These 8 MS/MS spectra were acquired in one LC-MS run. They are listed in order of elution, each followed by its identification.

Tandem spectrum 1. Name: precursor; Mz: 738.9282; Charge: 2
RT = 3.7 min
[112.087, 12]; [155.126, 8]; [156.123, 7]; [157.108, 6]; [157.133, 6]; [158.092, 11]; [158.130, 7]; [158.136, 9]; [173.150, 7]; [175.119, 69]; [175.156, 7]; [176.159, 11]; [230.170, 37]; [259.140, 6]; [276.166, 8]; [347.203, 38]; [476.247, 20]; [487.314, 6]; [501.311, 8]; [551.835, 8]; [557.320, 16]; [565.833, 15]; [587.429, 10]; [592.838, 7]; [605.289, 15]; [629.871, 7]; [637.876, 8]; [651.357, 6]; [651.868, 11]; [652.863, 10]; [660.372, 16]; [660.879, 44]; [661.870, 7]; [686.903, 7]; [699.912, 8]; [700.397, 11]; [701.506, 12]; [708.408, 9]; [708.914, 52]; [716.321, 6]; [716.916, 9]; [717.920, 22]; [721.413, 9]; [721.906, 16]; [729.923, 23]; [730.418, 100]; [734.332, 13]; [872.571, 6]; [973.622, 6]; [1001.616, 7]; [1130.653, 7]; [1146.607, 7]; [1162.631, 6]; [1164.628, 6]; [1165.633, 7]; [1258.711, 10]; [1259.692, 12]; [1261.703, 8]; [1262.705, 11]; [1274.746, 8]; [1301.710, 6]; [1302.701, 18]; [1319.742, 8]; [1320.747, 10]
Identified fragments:
175.119  y_1
276.166  y_2
347.203  y_3
476.247  y_4
605.289  y_5
734.332  y_6
587.429  b_1
872.571  b_3
1001.616  b_4
501.311  b_4^2
1130.653  b_5
565.833  b_5^2
157.108  y_1-H2O
158.092  y_1-NH3
259.140  y_2-NH3
716.321  y_6-H2O
557.320  b_5-NH3^2
592.838  b_6-NH3^2
973.622  a_4
729.923  prec-H2O^2
730.418  prec-NH3^2
112.087  imm. R-NH3
230.170  whole tag
Proposed sequence: (+229.16)-K(+229.16)REEEATR [almost certain]
Share of listed intensity explained: 49% | Source protein: Cupin type-1 domain-containing protein (KIW84_024656, A0A9D5BCZ9)

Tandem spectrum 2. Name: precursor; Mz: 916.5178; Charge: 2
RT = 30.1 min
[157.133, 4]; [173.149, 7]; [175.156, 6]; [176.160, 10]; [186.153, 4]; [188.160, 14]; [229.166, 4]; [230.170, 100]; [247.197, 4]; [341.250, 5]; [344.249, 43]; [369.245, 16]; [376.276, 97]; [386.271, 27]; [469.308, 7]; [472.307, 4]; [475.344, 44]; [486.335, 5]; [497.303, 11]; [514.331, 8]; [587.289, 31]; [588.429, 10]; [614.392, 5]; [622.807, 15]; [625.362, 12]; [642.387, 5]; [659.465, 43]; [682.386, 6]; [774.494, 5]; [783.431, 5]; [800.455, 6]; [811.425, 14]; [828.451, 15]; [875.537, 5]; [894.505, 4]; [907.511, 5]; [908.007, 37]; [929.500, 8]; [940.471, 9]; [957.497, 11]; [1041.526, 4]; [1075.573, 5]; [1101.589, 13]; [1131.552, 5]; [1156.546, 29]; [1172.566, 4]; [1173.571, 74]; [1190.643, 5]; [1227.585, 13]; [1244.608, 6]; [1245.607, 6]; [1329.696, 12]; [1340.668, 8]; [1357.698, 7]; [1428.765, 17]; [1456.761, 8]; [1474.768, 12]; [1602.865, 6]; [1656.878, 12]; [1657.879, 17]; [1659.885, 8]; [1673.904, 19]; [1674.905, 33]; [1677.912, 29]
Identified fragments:
376.276  y_1
475.344  y_2
588.429  y_3
659.465  y_4
774.494  y_5
875.537  y_6
1190.643  y_9
386.271  b_1
514.331  b_2
642.387  b_3
828.451  b_5
957.497  b_6
1173.571  b_8
587.289  b_8^2
1244.608  b_9
622.807  b_9^2
1357.698  b_10
1456.761  b_11
1428.765  y_11-H2O
497.303  b_2-NH3
625.362  b_3-NH3
682.386  b_4-NH3
811.425  b_5-NH3
940.471  b_6-NH3
1041.526  b_7-NH3
1156.546  b_8-NH3
1227.585  b_9-NH3
1340.668  b_10-NH3
486.335  a_2
614.392  a_3
800.455  a_5
929.500  a_6
1329.696  a_10
907.511  prec-H2O^2
908.007  prec-NH3^2
230.170  whole tag
1245.607  b_9 iso1
Proposed sequence: (+229.16)-RQQGEETDAIVK(+229.16) [almost certain]
Share of listed intensity explained: 71%

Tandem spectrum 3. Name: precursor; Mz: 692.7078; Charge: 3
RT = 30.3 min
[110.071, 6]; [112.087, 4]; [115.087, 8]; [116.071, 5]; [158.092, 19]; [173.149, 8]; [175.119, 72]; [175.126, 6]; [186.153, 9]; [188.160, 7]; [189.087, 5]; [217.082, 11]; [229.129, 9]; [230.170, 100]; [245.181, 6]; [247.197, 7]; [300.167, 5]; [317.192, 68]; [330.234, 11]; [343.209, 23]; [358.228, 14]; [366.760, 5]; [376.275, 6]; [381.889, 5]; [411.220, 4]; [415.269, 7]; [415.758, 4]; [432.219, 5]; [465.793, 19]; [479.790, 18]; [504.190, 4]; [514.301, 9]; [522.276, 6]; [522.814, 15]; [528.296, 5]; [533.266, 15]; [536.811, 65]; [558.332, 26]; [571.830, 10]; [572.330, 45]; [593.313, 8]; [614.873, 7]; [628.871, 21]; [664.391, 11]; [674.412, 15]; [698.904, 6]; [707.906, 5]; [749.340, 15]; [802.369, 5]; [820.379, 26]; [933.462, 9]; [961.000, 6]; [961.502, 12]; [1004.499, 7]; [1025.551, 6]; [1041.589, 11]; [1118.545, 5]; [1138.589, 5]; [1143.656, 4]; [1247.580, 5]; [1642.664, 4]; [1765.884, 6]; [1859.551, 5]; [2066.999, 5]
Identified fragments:
175.119  y_1
317.192  y_3
432.219  y_4
533.266  y_5
749.340  y_7
820.379  y_8
933.462  y_9
1004.499  y_10
1118.545  y_11
1247.580  y_12
358.228  b_1
415.269  b_3^2
479.790  b_4^2
536.811  b_5^2
1143.656  b_6
572.330  b_6^2
628.871  b_7^2
664.391  b_8^2
707.906  b_9^2
158.092  y_1-NH3
229.129  y_2-NH3
300.167  y_3-NH3
802.369  y_8-H2O
528.296  b_5-NH3^2
698.904  b_9-H2O^2
330.234  a_1
189.087  internal-SE-CO
217.082  internal-SE
112.087  imm. R-NH3
230.170  whole tag
Proposed sequence: (+229.16)-QK(+229.16)NENALASETDAAR [almost certain]
Share of listed intensity explained: 68%

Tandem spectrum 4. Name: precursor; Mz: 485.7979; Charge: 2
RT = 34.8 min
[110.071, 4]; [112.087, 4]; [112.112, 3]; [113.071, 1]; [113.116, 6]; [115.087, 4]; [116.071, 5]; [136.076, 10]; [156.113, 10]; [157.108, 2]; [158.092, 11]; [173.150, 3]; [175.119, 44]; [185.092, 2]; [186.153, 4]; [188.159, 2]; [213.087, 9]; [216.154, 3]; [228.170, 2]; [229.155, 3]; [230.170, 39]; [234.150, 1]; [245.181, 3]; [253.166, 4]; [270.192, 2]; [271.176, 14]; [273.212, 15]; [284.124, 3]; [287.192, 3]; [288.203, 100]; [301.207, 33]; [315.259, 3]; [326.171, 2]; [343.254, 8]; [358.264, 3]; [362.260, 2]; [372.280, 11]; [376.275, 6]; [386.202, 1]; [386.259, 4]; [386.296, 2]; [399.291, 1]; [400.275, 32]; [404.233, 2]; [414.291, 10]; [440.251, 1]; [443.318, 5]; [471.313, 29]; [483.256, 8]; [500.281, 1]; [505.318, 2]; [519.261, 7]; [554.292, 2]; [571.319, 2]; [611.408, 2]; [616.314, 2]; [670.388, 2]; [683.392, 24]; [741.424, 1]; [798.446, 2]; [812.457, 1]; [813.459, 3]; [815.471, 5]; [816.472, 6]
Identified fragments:
175.119  y_1
288.203  y_2
500.281  y_4
571.319  y_5
670.388  y_6
301.207  b_1
400.275  b_2
471.313  b_3
683.392  b_5
157.108  y_1-H2O
158.092  y_1-NH3
270.192  y_2-H2O
271.176  y_2-NH3
386.202  y_3-NH3
483.256  y_4-NH3
554.292  y_5-NH3
273.212  a_1
372.280  a_2
443.318  a_3
185.092  internal-PD-CO
213.087  internal-PD
284.124  internal-APD
326.171  internal-PDL
112.087  imm. R-NH3
230.170  whole tag
Proposed sequence: (+229.16)-AVAPDLR [almost certain]
Share of listed intensity explained: 73%

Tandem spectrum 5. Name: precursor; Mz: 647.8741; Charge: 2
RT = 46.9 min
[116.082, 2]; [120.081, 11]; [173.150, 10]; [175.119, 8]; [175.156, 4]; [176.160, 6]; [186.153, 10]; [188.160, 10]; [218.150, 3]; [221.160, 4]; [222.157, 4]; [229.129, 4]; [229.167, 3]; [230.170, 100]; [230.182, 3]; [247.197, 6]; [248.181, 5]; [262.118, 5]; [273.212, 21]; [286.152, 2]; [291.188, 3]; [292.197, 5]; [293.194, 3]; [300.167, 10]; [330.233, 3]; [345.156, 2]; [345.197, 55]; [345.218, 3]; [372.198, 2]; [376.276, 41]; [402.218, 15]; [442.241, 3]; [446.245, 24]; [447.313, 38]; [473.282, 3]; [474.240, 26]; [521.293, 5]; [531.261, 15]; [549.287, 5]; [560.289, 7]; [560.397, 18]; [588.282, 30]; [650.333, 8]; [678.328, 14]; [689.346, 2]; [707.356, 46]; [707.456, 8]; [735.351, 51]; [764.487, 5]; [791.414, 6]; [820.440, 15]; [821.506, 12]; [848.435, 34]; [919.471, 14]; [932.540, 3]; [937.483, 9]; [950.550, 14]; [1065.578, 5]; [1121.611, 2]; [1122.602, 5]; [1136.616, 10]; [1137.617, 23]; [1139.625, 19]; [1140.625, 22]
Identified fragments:
376.276  y_1
447.313  y_2
560.397  y_3
764.487  y_5
821.506  y_6
950.550  y_7
345.197  b_1
474.240  b_2
531.261  b_3
588.282  b_4
735.351  b_5
848.435  b_6
919.471  b_7
932.540  y_7-H2O
446.245  a_2
560.289  a_4
707.356  a_5
820.440  a_6
262.118  internal-GGF
120.081  imm. F
230.170  whole tag
Proposed sequence: (+229.16)-DEGGFLAK(+229.16) [almost certain]
Share of listed intensity explained: 65% | Source protein: Peroxygenase (KIW84_063752, A0A9D4W9R0)

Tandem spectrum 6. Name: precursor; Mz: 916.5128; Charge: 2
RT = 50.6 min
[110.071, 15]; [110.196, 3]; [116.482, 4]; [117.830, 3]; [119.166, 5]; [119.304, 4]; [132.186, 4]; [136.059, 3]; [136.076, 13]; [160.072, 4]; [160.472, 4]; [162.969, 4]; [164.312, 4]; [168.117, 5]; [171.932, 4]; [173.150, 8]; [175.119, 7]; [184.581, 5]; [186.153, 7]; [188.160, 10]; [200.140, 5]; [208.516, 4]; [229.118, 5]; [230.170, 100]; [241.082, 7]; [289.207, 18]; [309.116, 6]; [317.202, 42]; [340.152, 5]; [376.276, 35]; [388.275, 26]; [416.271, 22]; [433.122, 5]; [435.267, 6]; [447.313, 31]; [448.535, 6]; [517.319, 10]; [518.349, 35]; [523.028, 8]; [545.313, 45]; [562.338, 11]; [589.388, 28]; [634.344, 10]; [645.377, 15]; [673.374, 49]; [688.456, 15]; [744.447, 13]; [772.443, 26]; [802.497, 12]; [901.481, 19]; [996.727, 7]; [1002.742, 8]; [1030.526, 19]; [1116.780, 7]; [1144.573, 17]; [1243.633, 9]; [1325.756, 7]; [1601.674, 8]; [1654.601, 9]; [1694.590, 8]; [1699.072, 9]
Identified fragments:
376.276  y_1
447.313  y_2
518.349  y_3
589.388  y_4
688.456  y_5
802.497  y_6
317.202  b_1
416.271  b_2
545.313  b_3
673.374  b_4
772.443  b_5
901.481  b_6
1030.526  b_7
1144.573  b_8
1243.633  b_9
289.207  a_1
388.275  a_2
517.319  a_3
645.377  a_4
744.447  a_5
229.118  internal-VE
230.170  whole tag
Proposed sequence: (+229.16)-SVEQVEENVAAAK(+229.16) [almost certain]
Share of listed intensity explained: 70% | Source protein: NADP-dependent oxidoreductase domain-containing protein (KIW84_072694, A0A9D4ZWC9)

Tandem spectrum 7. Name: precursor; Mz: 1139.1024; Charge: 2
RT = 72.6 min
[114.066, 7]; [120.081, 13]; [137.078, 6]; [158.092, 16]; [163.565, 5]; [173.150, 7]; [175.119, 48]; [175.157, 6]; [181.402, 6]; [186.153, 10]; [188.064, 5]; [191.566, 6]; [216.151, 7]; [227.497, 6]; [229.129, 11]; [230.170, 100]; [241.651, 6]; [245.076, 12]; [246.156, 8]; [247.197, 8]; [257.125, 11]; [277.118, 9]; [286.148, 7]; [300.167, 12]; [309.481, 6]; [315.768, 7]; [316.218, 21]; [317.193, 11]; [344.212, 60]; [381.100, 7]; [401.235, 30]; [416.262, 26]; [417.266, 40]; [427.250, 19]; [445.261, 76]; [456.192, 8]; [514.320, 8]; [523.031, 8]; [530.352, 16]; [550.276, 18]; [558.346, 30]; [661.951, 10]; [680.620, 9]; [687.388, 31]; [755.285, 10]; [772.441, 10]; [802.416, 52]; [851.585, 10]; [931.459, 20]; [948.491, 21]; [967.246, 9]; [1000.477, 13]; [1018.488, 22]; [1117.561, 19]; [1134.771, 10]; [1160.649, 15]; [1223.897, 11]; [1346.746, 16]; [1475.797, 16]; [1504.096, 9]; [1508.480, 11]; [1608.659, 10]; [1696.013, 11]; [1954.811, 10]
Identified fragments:
175.119  y_1
246.156  y_2
317.193  y_3
416.262  y_4
948.491  y_10
1160.649  y_12
1346.746  y_14
1475.797  y_15
344.212  b_1
445.261  b_2
558.346  b_3
687.388  b_4
802.416  b_5
931.459  b_6
1018.488  b_7
1117.561  b_8
158.092  y_1-NH3
229.129  y_2-NH3
300.167  y_3-NH3
427.250  b_2-H2O
1000.477  b_7-H2O
316.218  a_1
417.266  a_2
530.352  a_3
245.076  internal-ED
257.125  internal-GAGA
277.118  internal-FE
120.081  imm. F
230.170  whole tag
Proposed sequence: (+229.16)-NTIEDESVVLGAGAFEVAAR [almost certain]
Share of listed intensity explained: 71% | Source protein: T-complex protein 1 subunit zeta 2 (KIW84_036264, A0A9D4Y537)

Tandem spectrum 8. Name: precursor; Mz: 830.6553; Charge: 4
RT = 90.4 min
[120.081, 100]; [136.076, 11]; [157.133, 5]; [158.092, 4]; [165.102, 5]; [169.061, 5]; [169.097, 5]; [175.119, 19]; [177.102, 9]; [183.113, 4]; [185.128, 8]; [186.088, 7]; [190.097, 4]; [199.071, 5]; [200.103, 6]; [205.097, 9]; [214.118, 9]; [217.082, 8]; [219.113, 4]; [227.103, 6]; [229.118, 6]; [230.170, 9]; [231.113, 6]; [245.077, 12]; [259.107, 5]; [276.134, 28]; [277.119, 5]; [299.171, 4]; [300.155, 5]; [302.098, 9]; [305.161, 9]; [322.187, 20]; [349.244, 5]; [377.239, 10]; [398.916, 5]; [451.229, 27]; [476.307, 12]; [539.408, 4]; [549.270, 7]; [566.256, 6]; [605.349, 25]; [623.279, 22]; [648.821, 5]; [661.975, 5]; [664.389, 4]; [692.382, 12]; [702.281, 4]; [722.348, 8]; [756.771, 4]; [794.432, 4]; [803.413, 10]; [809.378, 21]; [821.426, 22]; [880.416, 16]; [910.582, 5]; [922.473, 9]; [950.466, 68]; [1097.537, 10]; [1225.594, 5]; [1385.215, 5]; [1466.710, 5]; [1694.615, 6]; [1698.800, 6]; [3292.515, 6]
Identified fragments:
175.119  y_1
322.187  y_2
451.229  y_3
566.256  y_4
623.279  y_5
722.348  y_6
809.378  y_7
880.416  y_8
377.239  b_1
476.307  b_2
605.349  b_3
692.382  b_4
821.426  b_5
950.466  b_6
1097.537  b_7
1225.594  b_8
158.092  y_1-NH3
305.161  y_2-NH3
803.413  b_5-H2O
349.244  a_1
664.389  a_4
922.473  a_6
157.133  internal-AL-CO
177.102  internal-GF-CO
185.128  internal-AL
186.088  internal-GQ
199.071  internal-ES-H2O
200.103  internal-QA
205.097  internal-GF
214.118  internal-NV
217.082  internal-ES
219.113  internal-FA
229.118  internal-VE
245.077  internal-DE
259.107  internal-EF-H2O
276.134  internal-FQ
277.119  internal-EF
299.171  internal-ALN
300.155  internal-ALD
302.098  internal-DEG
120.081  imm. F
230.170  whole tag
Proposed sequence: (+229.16)-FVESEEFQALNVGFALDEGQASVGDEFR [almost certain]
Share of listed intensity explained: 84% | Source protein: N-acyl-aliphatic-L-amino acid amidohydrolase (KIW84_022447, A0A9D4YEF2)

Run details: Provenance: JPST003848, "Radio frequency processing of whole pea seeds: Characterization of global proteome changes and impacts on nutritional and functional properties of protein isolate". Taxonomy: Lathyrus oleraceus subsp. oleraceus. Sample details: material: seed protein isolate. Peptides were produced with trypsin as the protease. These are HCD spectra acquired on Q Exactive.